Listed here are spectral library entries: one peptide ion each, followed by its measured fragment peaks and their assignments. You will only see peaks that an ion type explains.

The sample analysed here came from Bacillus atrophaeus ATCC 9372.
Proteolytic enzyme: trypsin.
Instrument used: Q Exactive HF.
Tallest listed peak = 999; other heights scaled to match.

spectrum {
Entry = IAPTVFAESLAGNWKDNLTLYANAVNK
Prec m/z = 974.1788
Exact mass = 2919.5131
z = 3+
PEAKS
x: 261.155; y: 394; label: y(2)
x: 280.166; y: 422; label: int PTV-H2O
x: 298.177; y: 298; label: int PTV
x: 360.224; y: 208; label: y(3)
x: 464.287; y: 199; label: b(5)-H2O
x: 545.304; y: 268; label: y(5)
x: 616.341; y: 409; label: y(6)
x: 779.406; y: 531; label: y(7)
x: 892.497; y: 299; label: y(8)
x: 910.973; y: 229; label: y(16)^2+
x: 946.485; y: 277; label: y(17)^2+
x: 993.542; y: 483; label: y(9)
x: 1046.545; y: 323; label: y(19)^2+
x: 1111.068; y: 386; label: y(20)^2+
x: 1146.590; y: 426; label: y(21)^2+
x: 1220.130; y: 582; label: y(22)^2+
x: 1220.625; y: 999; label: y(22)^2+ 13C
x: 1269.661; y: 270; label: y(23)^2+
x: 1335.693; y: 227; label: y(12)
x: 1368.694; y: 187; label: y(25)^2+
x: 1463.794; y: 157; label: y(13)
}
Reliability: high, 99%

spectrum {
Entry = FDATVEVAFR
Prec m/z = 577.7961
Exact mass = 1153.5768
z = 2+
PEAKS
x: 84.045; y: 38; label: imm. E-H2O
x: 102.055; y: 23; label: imm. E
x: 120.081; y: 999; label: imm. F
x: 145.097; y: 41; label: int AT-CO
x: 158.091; y: 23; label: y(1)-NH3
x: 173.092; y: 60; label: int AT
x: 173.128; y: 46; label: int TV-CO
x: 175.118; y: 140; label: y(1)
x: 183.112; y: 40; label: int TV-H2O
x: 201.123; y: 45; label: int TV
x: 229.118; y: 33; label: int VE
x: 235.107; y: 314; label: a(2)
x: 263.102; y: 769; label: b(2)
x: 270.107; y: 77; label: int DAT-H2O
x: 288.120; y: 38; label: int DAT
x: 305.159; y: 64; label: y(2)-NH3
x: 322.187; y: 77; label: y(2)
x: 334.139; y: 166; label: b(3)
x: 376.195; y: 40; label: y(3)-NH3
x: 393.222; y: 171; label: y(3)
x: 417.175; y: 163; label: b(4)-H2O
x: 435.186; y: 49; label: b(4)
x: 437.744; y: 25; label: y(8)-H2O^2+
x: 492.292; y: 296; label: y(4)
x: 495.255; y: 27; label: y(9)-H2O^2+
x: 516.246; y: 51; label: b(5)-H2O
x: 603.324; y: 69; label: y(5)-H2O
x: 604.312; y: 24; label: y(5)-NH3
x: 621.333; y: 708; label: y(5)
x: 720.402; y: 574; label: y(6)
x: 803.434; y: 31; label: y(7)-H2O
x: 821.449; y: 467; label: y(7)
x: 874.467; y: 49; label: y(8)-H2O
x: 892.486; y: 510; label: y(8)
x: 989.499; y: 25; label: y(9)-H2O
x: 1007.511; y: 179; label: y(9)
}
Reliability: high, 99%

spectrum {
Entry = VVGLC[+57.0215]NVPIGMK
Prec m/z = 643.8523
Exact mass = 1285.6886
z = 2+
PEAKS
x: 104.053; y: 16; label: imm. M
x: 129.102; y: 46; label: y(1)-H2O
x: 130.086; y: 30; label: y(1)-NH3
x: 133.043; y: 113; label: imm. C(cam)
x: 143.118; y: 130; label: int GL-CO
x: 147.112; y: 82; label: y(1)
x: 157.097; y: 15; label: int VG
x: 171.114; y: 44; label: int GL
x: 171.149; y: 883; label: a(2)
x: 199.144; y: 323; label: b(2)
x: 256.165; y: 366; label: b(3)
x: 268.164; y: 35; label: int PIG
x: 270.181; y: 45; label: int VGL
x: 275.080; y: 63; label: int C[+57.0215]N
x: 278.152; y: 25; label: y(2)
x: 331.142; y: 50; label: int GLC[+57.0215]
x: 335.173; y: 197; label: y(3)
x: 341.254; y: 103; label: a(4)
x: 369.248; y: 30; label: b(4)
x: 374.147; y: 65; label: int C[+57.0215]NV
x: 388.165; y: 15; label: int LC[+57.0215]N
x: 399.205; y: 41; label: int PIGM
x: 445.185; y: 18; label: int GLC[+57.0215]N
x: 448.260; y: 24; label: y(4)
x: 451.213; y: 16; label: y(8)-NH3^2+
x: 459.730; y: 101; label: y(8)^2+
x: 545.311; y: 999; label: y(5)
x: 594.318; y: 44; label: y(11)^2+
x: 626.294; y: 26; label: b(6)-NH3
x: 742.389; y: 23; label: b(7)
x: 758.421; y: 216; label: y(7)
x: 901.422; y: 34; label: y(8)-NH3
x: 918.451; y: 451; label: y(8)
x: 1031.537; y: 59; label: y(9)
x: 1071.539; y: 17; label: y(10)-NH3
x: 1088.557; y: 561; label: y(10)
}
Reliability: high, 99%

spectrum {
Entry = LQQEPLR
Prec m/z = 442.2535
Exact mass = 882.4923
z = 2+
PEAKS
x: 70.066; y: 27; label: imm. P
x: 84.045; y: 41; label: imm. E-H2O
x: 86.097; y: 999; label: imm. L/I
x: 101.071; y: 44; label: imm. Q
x: 175.119; y: 124; label: y(1)
x: 214.154; y: 31; label: a(2)
x: 225.123; y: 166; label: b(2)-NH3
x: 240.098; y: 70; label: int QE-H2O
x: 242.150; y: 229; label: b(2)
x: 258.108; y: 20; label: int QE
x: 288.202; y: 31; label: y(2)
x: 312.676; y: 29; label: y(5)-H2O^2+
x: 368.229; y: 57; label: y(3)-NH3
x: 376.706; y: 216; label: y(6)-H2O^2+
x: 385.255; y: 353; label: y(3)
x: 433.740; y: 23; label: precursor-NH3^2+
x: 514.299; y: 148; label: y(4)
x: 624.345; y: 59; label: y(5)-H2O
x: 625.332; y: 86; label: y(5)-NH3
x: 642.356; y: 500; label: y(5)
x: 753.387; y: 73; label: y(6)-NH3
x: 770.412; y: 22; label: y(6)
}
Reliability: high, 99%